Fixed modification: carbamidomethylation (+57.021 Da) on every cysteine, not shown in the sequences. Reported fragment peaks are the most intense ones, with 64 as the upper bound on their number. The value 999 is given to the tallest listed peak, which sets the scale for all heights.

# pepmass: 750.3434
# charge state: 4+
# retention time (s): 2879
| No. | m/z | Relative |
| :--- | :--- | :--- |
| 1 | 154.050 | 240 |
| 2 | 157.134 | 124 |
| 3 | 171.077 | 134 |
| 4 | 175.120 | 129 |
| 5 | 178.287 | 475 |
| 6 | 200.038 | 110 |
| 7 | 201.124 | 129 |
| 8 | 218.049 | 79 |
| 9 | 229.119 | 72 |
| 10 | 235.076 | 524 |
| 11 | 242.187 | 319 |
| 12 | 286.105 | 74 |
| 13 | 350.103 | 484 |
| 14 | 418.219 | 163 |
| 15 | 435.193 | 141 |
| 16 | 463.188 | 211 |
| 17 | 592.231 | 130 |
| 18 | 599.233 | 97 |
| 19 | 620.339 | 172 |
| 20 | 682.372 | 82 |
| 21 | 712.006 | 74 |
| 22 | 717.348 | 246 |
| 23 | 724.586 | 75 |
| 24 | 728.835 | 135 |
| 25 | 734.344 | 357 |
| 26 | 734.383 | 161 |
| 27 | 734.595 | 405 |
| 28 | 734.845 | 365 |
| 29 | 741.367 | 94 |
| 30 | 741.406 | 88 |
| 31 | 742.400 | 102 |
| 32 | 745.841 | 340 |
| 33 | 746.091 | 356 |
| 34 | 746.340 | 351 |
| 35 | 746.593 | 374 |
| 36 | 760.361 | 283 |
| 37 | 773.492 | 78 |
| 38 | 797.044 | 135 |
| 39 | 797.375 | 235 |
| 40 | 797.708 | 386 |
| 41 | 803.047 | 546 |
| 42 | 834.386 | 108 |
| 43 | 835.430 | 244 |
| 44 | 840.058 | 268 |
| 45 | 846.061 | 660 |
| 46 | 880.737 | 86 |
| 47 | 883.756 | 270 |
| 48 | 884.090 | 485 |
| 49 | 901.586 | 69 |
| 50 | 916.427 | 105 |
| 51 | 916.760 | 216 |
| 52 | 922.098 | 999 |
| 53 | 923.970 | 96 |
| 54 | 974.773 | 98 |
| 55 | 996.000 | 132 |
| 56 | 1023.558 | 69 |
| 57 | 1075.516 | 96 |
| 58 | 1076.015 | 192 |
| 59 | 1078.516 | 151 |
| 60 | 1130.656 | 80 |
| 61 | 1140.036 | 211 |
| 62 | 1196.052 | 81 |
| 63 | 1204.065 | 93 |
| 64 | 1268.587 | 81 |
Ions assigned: y1 +R 175.120, y5 620.339, y6 +N 734.383, y7 +T 835.430, y7++ 418.219, y9 +NE 1078.516, y15++ 923.970, y17++ +CE(me) 1075.516, y17+++ 717.348, y18++ +E 1140.036, y18+++ 760.361, y19++ +Q 1204.065, y19+++ 803.047, y20++ +E 1268.587, y20+++ 846.061, y21+++ +L 883.756, y22+++ +D 922.098, b2 +SM(ox) 235.076, b3 +D 350.103, b4 +L 463.188, b5 +E 592.231, b2-CH4SO 171.077, b3-CH4SO 286.105, a4 435.193, precursor-CH4SO++++ 734.344, precursor-H2O++++ 745.841, precursor-NH3++++ 746.091, internal DL-CO 201.124, internal DL 229.119, precursor-CH4SO++++ M+1 734.595, precursor-CH4SO++++ M+2 734.845, precursor-NH3++++ M+1 746.340, precursor-NH3++++ M+2 746.593, y21+++ M+1 884.090, y17++ M+1 1076.015
Likeliest peptide: SM(ox)DLEQECE(me)QLREELNETNSETKR 0.60; or SM(ox)DLEQE(me)CEQLREELNETNSETKR 0.10; or SM(ox)DLEQECEQLRE(me)ELNETNSETKR 0.05; or SM(ox)DLEQECEQLREE(me)LNETNSETKR 0.05
These differ only in where the modification sits.
Protein match: DNA-directed RNA polymerase subunit beta' (rpoC, P0A8T8); Location: 191-214; Organism: Escherichia coli; Measured neutral mass: 2997.344 Da

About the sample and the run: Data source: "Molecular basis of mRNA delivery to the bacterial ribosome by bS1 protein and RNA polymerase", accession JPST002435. Organism of origin: Escherichia coli. Sample conditions: fraction: peptide SEC fraction 8. Protease: trypsin. The fragmentation method was HCD, and the measurements were made on Orbitrap Fusion Lumos.